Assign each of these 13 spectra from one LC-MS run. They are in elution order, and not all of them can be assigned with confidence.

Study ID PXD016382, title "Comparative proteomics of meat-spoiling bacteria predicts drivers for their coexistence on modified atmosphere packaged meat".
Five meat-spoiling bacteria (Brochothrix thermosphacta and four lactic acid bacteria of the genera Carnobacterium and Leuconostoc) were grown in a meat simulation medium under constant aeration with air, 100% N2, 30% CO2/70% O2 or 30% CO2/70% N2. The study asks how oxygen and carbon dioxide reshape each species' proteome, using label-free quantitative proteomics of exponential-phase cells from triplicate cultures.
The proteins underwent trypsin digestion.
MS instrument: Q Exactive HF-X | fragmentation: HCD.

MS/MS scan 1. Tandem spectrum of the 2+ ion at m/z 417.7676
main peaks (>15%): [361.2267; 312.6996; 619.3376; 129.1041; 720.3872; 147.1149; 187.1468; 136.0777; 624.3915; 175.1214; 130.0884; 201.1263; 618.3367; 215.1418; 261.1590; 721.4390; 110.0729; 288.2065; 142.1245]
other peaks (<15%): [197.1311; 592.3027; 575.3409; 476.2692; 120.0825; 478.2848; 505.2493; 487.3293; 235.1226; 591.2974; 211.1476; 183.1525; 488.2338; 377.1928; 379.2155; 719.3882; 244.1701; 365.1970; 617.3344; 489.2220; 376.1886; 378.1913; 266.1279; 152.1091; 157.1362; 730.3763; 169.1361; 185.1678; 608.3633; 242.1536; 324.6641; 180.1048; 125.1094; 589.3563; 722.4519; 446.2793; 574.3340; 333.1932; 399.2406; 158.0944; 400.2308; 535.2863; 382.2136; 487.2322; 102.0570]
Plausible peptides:
  LPHQLVK (99%)
Elemental formula: C39H67N11O9 | Precursor error: +10.0 ppm | Bond coverage: 6 of 6 | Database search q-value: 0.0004 | Protein match: GTPase HflX (hflX, A0AAW9JKV7) | Position in protein: 263-269
Assigned peaks: 147.1149 is y_1+; 487.3293 is y_4+; 244.1701 is y_4++; 624.3915 is y_5+; 312.6996 is y_5++; 721.4390 is y_6+; 361.2267 is y_6++; 211.1476 is b_2+; 476.2692 is b_4+; 589.3563 is b_5+; 129.1041 is y_1-H2O+; 130.0884 is y_1-NH3+; 183.1525 is a_2+; 379.2155 is internal HQL; 478.2848 is internal HQLV; 575.3409 is internal PHQLV; 110.0729 is imm. H

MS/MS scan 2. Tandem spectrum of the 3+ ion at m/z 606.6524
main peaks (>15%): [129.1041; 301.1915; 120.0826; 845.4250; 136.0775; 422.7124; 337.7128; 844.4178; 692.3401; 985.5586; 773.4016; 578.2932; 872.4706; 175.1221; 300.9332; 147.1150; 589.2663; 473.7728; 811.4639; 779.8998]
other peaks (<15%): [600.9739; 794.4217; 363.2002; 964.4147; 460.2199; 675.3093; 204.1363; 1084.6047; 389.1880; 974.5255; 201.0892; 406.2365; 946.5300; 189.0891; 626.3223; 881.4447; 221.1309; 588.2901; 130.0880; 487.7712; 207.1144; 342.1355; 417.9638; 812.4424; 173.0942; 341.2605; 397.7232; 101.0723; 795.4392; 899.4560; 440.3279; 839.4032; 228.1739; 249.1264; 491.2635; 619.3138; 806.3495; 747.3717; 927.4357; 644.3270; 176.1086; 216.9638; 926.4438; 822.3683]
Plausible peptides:
  KMIRPANYPEDTTPGK (90%)
Elemental formula: C79H128N22O25S | Precursor error: +11.6 ppm | Bond coverage: 8 of 15 | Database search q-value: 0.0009
Assigned peaks: 147.1150 is y_1+; 204.1363 is y_2+; 301.1915 is y_3+; 747.3717 is y_7+; 844.4178 is y_8+; 422.7124 is y_8++; 779.8998 is y_14++; 845.4250 is y_15++; 811.4639 is b_7+; 406.2365 is b_7++; 974.5255 is b_8+; 487.7712 is b_8++; 129.1041 is y_1-H2O+; 130.0880 is y_1-NH3+; 794.4217 is b_7-NH3+; 397.7232 is b_7-NH3++; 600.9739 is prec-NH3+++; 342.1355 is internal PED; 136.0775 is imm. Y
Further peaks fit a co-eluting peptide: KVIVGGVNSPSR [z=2] - 175.1221 is y_1+; 228.1739 is b_2+; 341.2605 is b_3+; 440.3279 is b_4+; 773.4016 is y_8+; 872.4706 is y_9+; 985.5586 is y_10+

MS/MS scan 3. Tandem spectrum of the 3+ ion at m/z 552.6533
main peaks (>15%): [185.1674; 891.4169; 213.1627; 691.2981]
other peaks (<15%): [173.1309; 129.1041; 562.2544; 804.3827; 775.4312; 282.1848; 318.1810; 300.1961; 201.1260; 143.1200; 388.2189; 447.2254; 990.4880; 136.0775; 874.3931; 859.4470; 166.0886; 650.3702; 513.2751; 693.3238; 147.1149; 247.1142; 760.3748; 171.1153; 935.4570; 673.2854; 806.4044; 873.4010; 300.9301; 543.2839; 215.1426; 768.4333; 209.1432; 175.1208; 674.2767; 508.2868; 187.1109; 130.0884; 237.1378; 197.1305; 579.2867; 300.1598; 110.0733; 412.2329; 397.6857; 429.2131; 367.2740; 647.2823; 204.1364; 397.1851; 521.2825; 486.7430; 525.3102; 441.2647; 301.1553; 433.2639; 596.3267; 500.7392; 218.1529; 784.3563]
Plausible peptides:
  LDKPGEKIPTETSLK (90%)
Elemental formula: C73H126N18O25 | Precursor error: +14.4 ppm | Bond coverage: 4 of 14 | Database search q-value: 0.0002 | Protein match: TlyA family RNA methyltransferase (RAK27_06620, A0AAW9JPD8) | Position in protein: 39-53
Assigned peaks: 147.1149 is y_1+; 775.4312 is y_7+; 388.2189 is y_7++; 650.3702 is y_12++; 768.4333 is b_7+; 441.2647 is b_8++; 129.1041 is y_1-H2O+; 130.0884 is y_1-NH3+; 596.3267 is b_11-NH3++; 201.1260 is a_2+
Further peaks fit a co-eluting peptide: LVSIEDENGK [z=2] - 204.1364 is y_2+; 213.1627 is b_2+; 300.1961 is b_3+; 318.1810 is y_3+; 447.2254 is y_4+; 562.2544 is y_5+; 691.2981 is y_6+; 804.3827 is y_7+; 891.4169 is y_8+; 990.4880 is y_9+

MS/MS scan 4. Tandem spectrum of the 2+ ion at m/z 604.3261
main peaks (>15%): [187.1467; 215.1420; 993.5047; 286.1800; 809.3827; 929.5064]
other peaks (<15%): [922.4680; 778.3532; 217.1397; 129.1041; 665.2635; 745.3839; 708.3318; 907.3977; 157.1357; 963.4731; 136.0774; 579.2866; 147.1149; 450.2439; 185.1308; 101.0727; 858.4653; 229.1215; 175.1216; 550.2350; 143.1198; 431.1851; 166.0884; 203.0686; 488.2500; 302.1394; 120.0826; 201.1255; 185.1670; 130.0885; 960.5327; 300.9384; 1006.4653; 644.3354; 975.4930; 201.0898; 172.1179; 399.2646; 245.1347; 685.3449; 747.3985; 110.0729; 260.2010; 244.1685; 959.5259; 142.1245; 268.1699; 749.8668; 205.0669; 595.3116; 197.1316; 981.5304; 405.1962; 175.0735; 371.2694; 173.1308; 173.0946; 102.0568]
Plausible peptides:
  TIALTEEGM(+15.99)VK (99%)
Elemental formula: C51H90N12O19S | Precursor error: +17.4 ppm | Bond coverage: 7 of 10 | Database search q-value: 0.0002 | Protein match: Protein translocase subunit SecA (secA, A0AAW9JZ44) | Position in protein: 258-268
Assigned peaks: 147.1149 is y_1+; 450.2439 is y_4+; 579.2866 is y_5+; 708.3318 is y_6+; 809.3827 is y_7+; 405.1962 is y_7++; 922.4680 is y_8+; 993.5047 is y_9+; 215.1420 is b_2+; 286.1800 is b_3+; 399.2646 is b_4+; 129.1041 is y_1-H2O+; 130.0885 is y_1-NH3+; 644.3354 is y_6-CH4SO+; 745.3839 is y_7-CH4SO+; 858.4653 is y_8-CH4SO+; 929.5064 is y_9-CH4SO+; 975.4930 is y_9-H2O+; 488.2500 is y_9-H2O++; 197.1316 is b_2-H2O+; 268.1699 is b_3-H2O+; 187.1467 is a_2+; 371.2694 is a_4+; 157.1357 is internal IA-CO; 185.1308 is internal IA; 205.0669 is internal GM(+15.99); 102.0568 is imm. E
Further peaks fit a co-eluting peptide: SDVEIDMEDR [z=2] - 175.1216 is y_1+; 203.0686 is b_2+; 302.1394 is b_3+; 431.1851 is b_4+; 550.2350 is y_4+; 665.2635 is y_5+; 778.3532 is y_6+; 907.3977 is y_7+; 1006.4653 is y_8+

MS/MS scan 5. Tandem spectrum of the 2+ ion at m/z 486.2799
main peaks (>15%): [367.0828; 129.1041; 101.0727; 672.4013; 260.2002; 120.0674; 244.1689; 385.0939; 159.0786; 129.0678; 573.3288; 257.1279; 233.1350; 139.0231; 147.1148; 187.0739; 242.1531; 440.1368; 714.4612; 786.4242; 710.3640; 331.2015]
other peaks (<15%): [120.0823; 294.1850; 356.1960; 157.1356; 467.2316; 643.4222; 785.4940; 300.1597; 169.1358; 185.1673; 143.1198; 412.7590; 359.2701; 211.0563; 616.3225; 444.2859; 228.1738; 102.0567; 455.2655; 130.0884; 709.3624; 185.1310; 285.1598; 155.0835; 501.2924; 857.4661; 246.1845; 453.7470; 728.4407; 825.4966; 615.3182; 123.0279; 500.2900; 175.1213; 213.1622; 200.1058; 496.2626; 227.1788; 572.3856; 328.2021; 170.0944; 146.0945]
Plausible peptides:
  DAIVEISPK (99%)
Elemental formula: C43H74N10O15 | Precursor error: +12.1 ppm | Bond coverage: 7 of 8 | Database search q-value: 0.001 | Protein match: RNA-binding protein KhpB (jag, A0AAW9K8E4) | Position in protein: 48-56
Assigned peaks: 147.1148 is y_1+; 244.1689 is y_2+; 331.2015 is y_3+; 444.2859 is y_4+; 573.3288 is y_5+; 672.4013 is y_6+; 785.4940 is y_7+; 187.0739 is b_2+; 300.1597 is b_3+; 129.1041 is y_1-H2O+; 130.0884 is y_1-NH3+; 159.0786 is a_2+; 102.0567 is imm. E
Further peaks fit a co-eluting peptide: GAQAANVVKL [z=2] - 129.0678 is b_2+; 257.1279 is b_3+; 260.2002 is y_2+; 359.2701 is y_3+; 572.3856 is y_5+; 643.4222 is y_6+; 714.4612 is y_7+

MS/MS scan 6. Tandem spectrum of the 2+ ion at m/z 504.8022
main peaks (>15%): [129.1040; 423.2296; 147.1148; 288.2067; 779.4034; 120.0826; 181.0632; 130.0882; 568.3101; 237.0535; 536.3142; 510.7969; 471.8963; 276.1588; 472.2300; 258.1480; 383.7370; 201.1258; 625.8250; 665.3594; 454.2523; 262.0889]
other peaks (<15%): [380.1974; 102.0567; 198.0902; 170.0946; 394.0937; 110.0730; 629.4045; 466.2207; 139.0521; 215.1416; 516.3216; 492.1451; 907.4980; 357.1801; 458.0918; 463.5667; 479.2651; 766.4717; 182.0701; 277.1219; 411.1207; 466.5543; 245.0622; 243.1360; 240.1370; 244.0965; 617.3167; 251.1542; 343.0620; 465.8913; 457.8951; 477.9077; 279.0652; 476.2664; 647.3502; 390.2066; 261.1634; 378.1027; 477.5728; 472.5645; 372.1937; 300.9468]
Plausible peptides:
  LEHIIDLR (90%)
Elemental formula: C45H77N13O13 | Precursor error: +13.3 ppm | Bond coverage: 4 of 7 | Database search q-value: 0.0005 | Protein match: Tyrosine-protein phosphatase (RAK27_10995, A0AAW9K7F6) | Position in protein: 52-59
Assigned peaks: 288.2067 is y_2+; 516.3216 is y_4+; 629.4045 is y_5+; 766.4717 is y_6+; 383.7370 is y_6++; 243.1360 is b_2+; 380.1974 is b_3+; 215.1416 is a_2+; 102.0567 is imm. E; 110.0730 is imm. H
Further peaks fit a co-eluting peptide: NM(+15.99)DDLKNELFEK [z=3] - 147.1148 is y_1+; 262.0889 is b_2+; 276.1588 is y_2+; 423.2296 is y_3+; 492.1451 is b_4+; 536.3142 is y_4+; 665.3594 is y_5+; 779.4034 is y_6+; 907.4980 is y_7+

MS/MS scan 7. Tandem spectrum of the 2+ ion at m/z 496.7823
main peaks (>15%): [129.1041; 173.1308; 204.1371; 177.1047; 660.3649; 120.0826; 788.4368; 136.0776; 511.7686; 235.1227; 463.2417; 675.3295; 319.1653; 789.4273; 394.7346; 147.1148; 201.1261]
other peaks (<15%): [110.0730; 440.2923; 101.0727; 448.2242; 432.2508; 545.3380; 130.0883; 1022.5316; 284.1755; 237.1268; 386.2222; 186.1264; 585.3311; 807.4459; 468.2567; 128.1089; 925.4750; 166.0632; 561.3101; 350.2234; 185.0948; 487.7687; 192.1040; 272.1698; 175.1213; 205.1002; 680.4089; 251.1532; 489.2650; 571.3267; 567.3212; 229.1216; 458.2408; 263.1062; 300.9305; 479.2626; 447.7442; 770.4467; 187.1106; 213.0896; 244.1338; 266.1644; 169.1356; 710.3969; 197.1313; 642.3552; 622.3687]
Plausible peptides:
  GFKDILDGK (99%)
Elemental formula: C45H73N11O14 | Precursor error: +16.3 ppm | Bond coverage: 7 of 8 | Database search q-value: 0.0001 | Protein match: ATP synthase subunit beta (atpD, A0AAW9JY46) | Position in protein: 440-448
Assigned peaks: 147.1148 is y_1+; 204.1371 is y_2+; 319.1653 is y_3+; 432.2508 is y_4+; 545.3380 is y_5+; 660.3649 is y_6+; 394.7346 is y_7++; 205.1002 is b_2+; 448.2242 is b_4+; 561.3101 is b_5+; 789.4273 is b_7+; 129.1041 is y_1-H2O+; 130.0883 is y_1-NH3+; 186.1264 is y_2-H2O+; 187.1106 is y_2-NH3+; 642.3552 is y_6-H2O+; 770.4467 is y_7-H2O+; 386.2222 is y_7-NH3++; 177.1047 is a_2+; 229.1216 is internal DI; 244.1338 is internal KD; 120.0826 is imm. F
Further peaks fit a co-eluting peptide: TVYTPHLGEWQR [z=3] - 175.1213 is y_1+; 201.1261 is b_2+; 489.2650 is y_3+; 675.3295 is y_5+; 925.4750 is y_7+; 1022.5316 is y_8+

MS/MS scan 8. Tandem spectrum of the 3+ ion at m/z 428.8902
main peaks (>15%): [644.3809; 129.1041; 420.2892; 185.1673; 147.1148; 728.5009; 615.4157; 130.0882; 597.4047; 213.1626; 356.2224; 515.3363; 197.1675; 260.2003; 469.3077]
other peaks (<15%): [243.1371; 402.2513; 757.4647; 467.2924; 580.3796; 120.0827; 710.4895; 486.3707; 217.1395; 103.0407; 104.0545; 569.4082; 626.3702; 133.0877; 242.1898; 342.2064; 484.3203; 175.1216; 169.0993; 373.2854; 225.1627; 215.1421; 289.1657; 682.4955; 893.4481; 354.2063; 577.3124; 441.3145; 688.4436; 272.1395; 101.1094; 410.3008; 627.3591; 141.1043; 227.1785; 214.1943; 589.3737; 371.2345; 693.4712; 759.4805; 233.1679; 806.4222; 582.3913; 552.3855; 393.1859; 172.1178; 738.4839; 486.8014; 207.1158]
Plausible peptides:
  MLFSGEDVMKK (90%)
Elemental formula: C56H93N13O17S2 | Precursor error: +18.2 ppm | Bond coverage: 3 of 10 | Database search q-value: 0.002 | Protein match: ATP-binding cassette domain-containing protein (RAK27_02555, A0AAW9JV58) | Position in protein: 427-437
Assigned peaks: 147.1148 is y_1+; 806.4222 is y_7+; 893.4481 is y_8+; 130.0882 is y_1-NH3+; 217.1395 is a_2+; 104.0545 is imm. M; 120.0827 is imm. F

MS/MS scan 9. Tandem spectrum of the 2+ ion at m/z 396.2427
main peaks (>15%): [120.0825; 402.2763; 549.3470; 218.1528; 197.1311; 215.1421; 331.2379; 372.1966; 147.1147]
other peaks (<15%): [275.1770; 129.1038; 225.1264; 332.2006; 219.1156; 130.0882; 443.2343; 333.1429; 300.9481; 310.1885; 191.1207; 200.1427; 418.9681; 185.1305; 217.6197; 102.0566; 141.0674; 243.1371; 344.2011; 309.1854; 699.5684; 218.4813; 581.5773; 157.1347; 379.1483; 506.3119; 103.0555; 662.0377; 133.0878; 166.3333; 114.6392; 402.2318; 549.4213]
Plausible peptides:
  ELFALAK (95%)
Elemental formula: C38H62N8O10 | Precursor error: +15.1 ppm | Bond coverage: 5 of 6 | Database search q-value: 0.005 | Protein match: Gfo/Idh/MocA family oxidoreductase (RAK27_04120, A0AAW9JN43) | Position in protein: 104-110
Assigned peaks: 147.1147 is y_1+; 218.1528 is y_2+; 331.2379 is y_3+; 402.2763 is y_4+; 549.3470 is y_5+; 275.1770 is y_5++; 243.1371 is b_2+; 129.1038 is y_1-H2O+; 130.0882 is y_1-NH3+; 200.1427 is y_2-H2O+; 225.1264 is b_2-H2O+; 372.1966 is b_3-H2O+; 443.2343 is b_4-H2O+; 102.0566 is a_1+; 215.1421 is a_2+; 157.1347 is internal AL-CO; 185.1305 is internal AL; 191.1207 is internal FA-CO; 219.1156 is internal FA; 332.2006 is internal LFA; 120.0825 is imm. F

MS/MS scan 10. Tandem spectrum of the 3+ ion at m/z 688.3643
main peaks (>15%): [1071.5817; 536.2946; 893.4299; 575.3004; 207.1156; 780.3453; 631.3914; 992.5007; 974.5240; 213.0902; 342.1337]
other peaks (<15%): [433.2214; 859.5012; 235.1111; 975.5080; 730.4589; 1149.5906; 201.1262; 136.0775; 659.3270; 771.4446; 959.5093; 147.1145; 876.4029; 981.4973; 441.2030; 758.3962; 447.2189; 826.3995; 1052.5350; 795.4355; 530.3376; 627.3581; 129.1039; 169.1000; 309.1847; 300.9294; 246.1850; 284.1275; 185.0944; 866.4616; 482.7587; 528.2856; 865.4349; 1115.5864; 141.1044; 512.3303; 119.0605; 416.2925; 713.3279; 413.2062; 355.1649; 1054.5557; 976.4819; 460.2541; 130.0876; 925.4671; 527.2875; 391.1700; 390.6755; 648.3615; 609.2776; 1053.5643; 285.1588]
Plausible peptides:
  AYMDKGNLVPDEVTNGIVK (99%)
Elemental formula: C90H147N23O30S | Precursor error: +14.8 ppm | Bond coverage: 13 of 18 | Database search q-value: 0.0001 | Protein match: Adenylate kinase (adk, A0AAW9JXV1) | Position in protein: 51-69
Assigned peaks: 147.1145 is y_1+; 246.1850 is y_2+; 416.2925 is y_4+; 530.3376 is y_5+; 631.3914 is y_6+; 730.4589 is y_7+; 859.5012 is y_8+; 974.5240 is y_9+; 1071.5817 is y_10+; 536.2946 is y_10++; 235.1111 is b_2+; 609.2776 is b_5+; 780.3453 is b_7+; 390.6755 is b_7++; 893.4299 is b_8+; 447.2189 is b_8++; 992.5007 is b_9+; 129.1039 is y_1-H2O+; 130.0876 is y_1-NH3+; 1053.5643 is y_10-H2O+; 1054.5557 is y_10-NH3+; 527.2875 is y_10-H2O++; 876.4029 is b_8-NH3+; 207.1156 is a_2+; 865.4349 is a_8+; 185.0944 is internal PD-CO; 201.1262 is internal VT; 213.0902 is internal PD; 285.1588 is internal GNL; 342.1337 is internal PDE; 441.2030 is internal VPDE; 136.0775 is imm. Y

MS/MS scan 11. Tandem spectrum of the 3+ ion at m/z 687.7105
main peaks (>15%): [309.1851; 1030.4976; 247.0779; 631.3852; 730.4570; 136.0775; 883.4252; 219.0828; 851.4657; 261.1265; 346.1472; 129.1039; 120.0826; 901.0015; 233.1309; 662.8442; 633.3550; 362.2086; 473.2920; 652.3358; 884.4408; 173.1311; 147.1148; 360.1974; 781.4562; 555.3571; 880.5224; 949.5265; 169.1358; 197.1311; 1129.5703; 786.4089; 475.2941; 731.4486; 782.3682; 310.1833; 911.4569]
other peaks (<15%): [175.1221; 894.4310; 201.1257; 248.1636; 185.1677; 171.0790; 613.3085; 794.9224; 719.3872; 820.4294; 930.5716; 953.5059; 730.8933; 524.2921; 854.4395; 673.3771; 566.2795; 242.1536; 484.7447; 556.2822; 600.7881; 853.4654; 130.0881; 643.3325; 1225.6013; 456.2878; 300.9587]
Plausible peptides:
  YPVIQDGDKDSIVGVINTK (99%)
Elemental formula: C91H149N23O31 | Precursor error: +14.9 ppm | Bond coverage: 13 of 18 | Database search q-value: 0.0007 | Protein match: Hemolysin family protein (RAK27_15565, A0AAW9JWR3) | Position in protein: 251-269
Assigned peaks: 147.1148 is y_1+; 248.1636 is y_2+; 362.2086 is y_3+; 475.2941 is y_4+; 631.3852 is y_6+; 730.4570 is y_7+; 930.5716 is y_9+; 673.3771 is y_13++; 730.8933 is y_14++; 794.9224 is y_15++; 851.4657 is y_16++; 901.0015 is y_17++; 949.5265 is y_18++; 633.3550 is y_18+++; 261.1265 is b_2+; 360.1974 is b_3+; 566.2795 is b_10++; 129.1039 is y_1-H2O+; 130.0881 is y_1-NH3+; 786.4089 is y_15-NH3++; 600.7881 is b_11-H2O++; 233.1309 is a_2+; 136.0775 is imm. Y
Further peaks fit a co-eluting peptide: DMVFTEEYSVR [z=2] - 175.1221 is y_1+; 247.0779 is b_2+; 346.1472 is b_3+; 524.2921 is y_4+; 883.4252 is y_7+; 1030.4976 is y_8+; 1129.5703 is y_9+

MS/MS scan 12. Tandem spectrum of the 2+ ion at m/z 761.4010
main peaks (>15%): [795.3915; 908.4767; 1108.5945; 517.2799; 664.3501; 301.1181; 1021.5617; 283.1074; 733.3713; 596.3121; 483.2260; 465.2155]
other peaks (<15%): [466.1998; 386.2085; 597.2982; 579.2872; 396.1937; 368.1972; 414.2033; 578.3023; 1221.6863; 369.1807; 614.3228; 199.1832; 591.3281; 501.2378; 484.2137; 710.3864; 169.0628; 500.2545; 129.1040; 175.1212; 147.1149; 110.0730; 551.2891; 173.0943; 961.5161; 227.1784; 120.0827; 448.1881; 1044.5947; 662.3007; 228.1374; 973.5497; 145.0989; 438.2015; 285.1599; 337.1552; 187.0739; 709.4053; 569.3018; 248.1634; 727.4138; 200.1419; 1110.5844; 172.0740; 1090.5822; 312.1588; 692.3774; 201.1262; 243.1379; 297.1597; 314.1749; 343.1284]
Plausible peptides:
  EGNLSLIMFPSGTR (99%)
Elemental formula: C66H108N18O21S | Precursor error: +14.3 ppm | Bond coverage: 9 of 13 | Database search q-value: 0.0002 | Protein match: 1-acyl-sn-glycerol-3-phosphate acyltransferase (RAK27_05735, A0AAW9JXD2) | Position in protein: 104-117
Assigned peaks: 175.1212 is y_1+; 517.2799 is y_5+; 664.3501 is y_6+; 795.3915 is y_7+; 908.4767 is y_8+; 1021.5617 is y_9+; 1108.5945 is y_10+; 1221.6863 is y_11+; 187.0739 is b_2+; 301.1181 is b_3+; 414.2033 is b_4+; 501.2378 is b_5+; 614.3228 is b_6+; 727.4138 is b_7+; 500.2545 is y_5-NH3+; 1090.5822 is y_10-H2O+; 169.0628 is b_2-H2O+; 283.1074 is b_3-H2O+; 396.1937 is b_4-H2O+; 483.2260 is b_5-H2O+; 484.2137 is b_5-NH3+; 596.3121 is b_6-H2O+; 597.2982 is b_6-NH3+; 710.3864 is b_7-NH3+; 386.2085 is a_4+; 172.0740 is internal GN; 199.1832 is internal LI-CO; 200.1419 is internal NL-CO; 201.1262 is internal LS; 227.1784 is internal LI; 228.1374 is internal NL; 285.1599 is internal GNL; 120.0827 is imm. F

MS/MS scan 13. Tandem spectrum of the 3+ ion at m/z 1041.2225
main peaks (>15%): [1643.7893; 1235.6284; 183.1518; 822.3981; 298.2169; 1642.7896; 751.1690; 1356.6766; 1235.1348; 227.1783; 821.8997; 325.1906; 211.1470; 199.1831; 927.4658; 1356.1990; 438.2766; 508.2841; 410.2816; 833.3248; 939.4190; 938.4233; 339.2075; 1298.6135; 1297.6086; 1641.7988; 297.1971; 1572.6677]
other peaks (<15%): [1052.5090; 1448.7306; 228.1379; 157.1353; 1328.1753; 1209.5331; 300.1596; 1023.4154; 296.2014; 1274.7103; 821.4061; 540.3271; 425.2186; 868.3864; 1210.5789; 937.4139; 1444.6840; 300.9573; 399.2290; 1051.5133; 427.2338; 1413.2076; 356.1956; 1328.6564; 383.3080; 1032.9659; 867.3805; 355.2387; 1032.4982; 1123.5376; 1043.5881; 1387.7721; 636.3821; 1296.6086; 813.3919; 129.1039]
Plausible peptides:
  LIAIGGQPFSTLSEYLEHASIEEKPYTK (60%)
Assigned peaks: 508.2841 is y_4+; 636.3821 is y_5+; 1235.1348 is y_21++; 227.1783 is b_2+; 298.2169 is b_3+; 129.1039 is y_1-H2O+; 199.1831 is a_2+; 1235.6284 is y_21++ 13C